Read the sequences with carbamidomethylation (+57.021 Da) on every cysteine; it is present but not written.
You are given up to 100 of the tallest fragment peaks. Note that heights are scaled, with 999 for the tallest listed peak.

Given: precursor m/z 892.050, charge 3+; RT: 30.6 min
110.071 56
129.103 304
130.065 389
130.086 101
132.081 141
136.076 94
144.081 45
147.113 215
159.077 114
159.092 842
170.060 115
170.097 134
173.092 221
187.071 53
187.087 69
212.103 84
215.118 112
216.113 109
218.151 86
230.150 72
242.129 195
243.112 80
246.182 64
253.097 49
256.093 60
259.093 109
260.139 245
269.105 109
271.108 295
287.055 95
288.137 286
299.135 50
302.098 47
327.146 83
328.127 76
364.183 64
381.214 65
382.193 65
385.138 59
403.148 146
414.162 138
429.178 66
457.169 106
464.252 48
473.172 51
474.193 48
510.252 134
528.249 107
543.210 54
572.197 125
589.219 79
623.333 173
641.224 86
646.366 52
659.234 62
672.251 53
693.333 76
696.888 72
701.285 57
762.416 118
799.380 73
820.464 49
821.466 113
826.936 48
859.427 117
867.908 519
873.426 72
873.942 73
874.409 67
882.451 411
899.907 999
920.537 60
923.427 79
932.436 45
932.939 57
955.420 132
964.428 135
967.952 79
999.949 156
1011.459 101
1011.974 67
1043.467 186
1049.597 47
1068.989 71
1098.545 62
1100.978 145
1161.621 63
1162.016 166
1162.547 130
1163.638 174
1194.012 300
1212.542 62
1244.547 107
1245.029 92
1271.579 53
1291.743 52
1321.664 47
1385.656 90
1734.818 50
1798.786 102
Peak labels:
  147.113 y1 +K
  218.151 y2 +A
  381.214 y3 +Y
  528.249 y4 +M(+15.99)
  799.380 y6 +RD
  1098.545 y8 +WI
  1385.656 y11 +SAE
  693.333 y11²⁺
  899.907 y15²⁺
  964.428 y16²⁺ +E
  999.949 y17²⁺ +A
  1043.467 y18²⁺ +S
  1100.978 y19²⁺ +D
  1194.012 y21²⁺ +GE
  1244.547 y22²⁺ +T
  288.137 b2 +WT
  474.193 b4 +GE
  589.219 b5 +D
  129.103 y1-H2O
  130.086 y1-NH3
  364.183 y3-NH3
  464.252 y4-CH4SO
  1321.664 y11-CH4SO
  1734.818 y15-CH4SO
  867.908 y15-CH4SO²⁺
  932.436 y16-CH4SO²⁺
  955.420 y16-H2O²⁺
  967.952 y17-CH4SO²⁺
  1011.459 y18-CH4SO²⁺
  1162.016 y21-CH4SO²⁺
  1212.542 y22-CH4SO²⁺
  327.146 b3-H2O
  260.139 a2
  299.135 internal PNS
  302.098 internal GED
  403.148 internal TGED
  414.162 internal PNSD
  136.076 Imm-Y
  159.092 Imm-W
  932.939 y16-CH4SO²⁺ isotope
Leading candidate: WTGEDSAEPNSDSAEWIRDM(+15.99)YAK (99%)
Modifications: oxidation on M20
Elemental formula: C114H164N30O43S
Intensity explained: 52%
Protein match: Extracellular superoxide dismutase [Cu-Zn] (SOD3, P08294)
Residues: 19-41
Organism: Homo sapiens

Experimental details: The sample was prepared from Homo sapiens. The sample: material: urine; clinical group: healthy; extract: protein fraction (ultrafiltration retentate, digested); fraction: fraction 6; method: LC-MS/MS, Q Exactive. The spectra were recorded with HCD fragmentation.